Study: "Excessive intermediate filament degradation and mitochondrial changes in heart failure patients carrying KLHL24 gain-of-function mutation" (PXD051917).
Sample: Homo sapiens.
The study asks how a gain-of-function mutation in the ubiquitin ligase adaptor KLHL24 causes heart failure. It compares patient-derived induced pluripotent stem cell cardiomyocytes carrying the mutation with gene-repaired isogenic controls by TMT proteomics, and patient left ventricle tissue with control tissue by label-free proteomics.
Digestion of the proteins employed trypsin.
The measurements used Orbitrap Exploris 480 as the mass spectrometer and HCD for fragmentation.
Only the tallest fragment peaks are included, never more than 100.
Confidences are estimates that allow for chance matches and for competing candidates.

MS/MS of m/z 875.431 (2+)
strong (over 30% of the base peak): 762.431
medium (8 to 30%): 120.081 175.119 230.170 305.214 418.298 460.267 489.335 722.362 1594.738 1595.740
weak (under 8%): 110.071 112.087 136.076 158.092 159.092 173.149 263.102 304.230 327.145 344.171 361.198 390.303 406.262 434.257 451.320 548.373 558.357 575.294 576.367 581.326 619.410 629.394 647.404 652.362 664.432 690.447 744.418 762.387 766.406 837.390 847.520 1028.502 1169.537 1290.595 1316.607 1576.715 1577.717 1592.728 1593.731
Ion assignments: {"y1 +R": 175.119, "y2 +W": 361.198, "y3 +V": 460.267, "y4 +D": 575.294, "y5 +F": 722.362, "y6 +D": 837.390, "y9 +ANF": 1169.537, "y10 +F": 1316.607, "b1 +(+304.21)-E": 434.257, "b2 +F": 581.326, "b3 +A": 652.362, "b4 +N": 766.406, "b6 +FD": 1028.502, "b8 +FD": 1290.595, "y1-NH3": 158.092, "y2-NH3": 344.171, "a1": 406.262, "R-NH3 immonium": 112.087, "F immonium": 120.081, "W immonium": 159.092, "whole tag": 305.214}
ID: (+304.21)-EFANFDFDVWR
Reliability: firm, 99%
PTMs: a TMTpro tag on the N-terminus; Formula: C77[13C]7H113N17[15N]2O22; Share of listed intensity explained: 30%; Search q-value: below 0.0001; Taxon: Homo sapiens; Observed mass: 1748.847 Da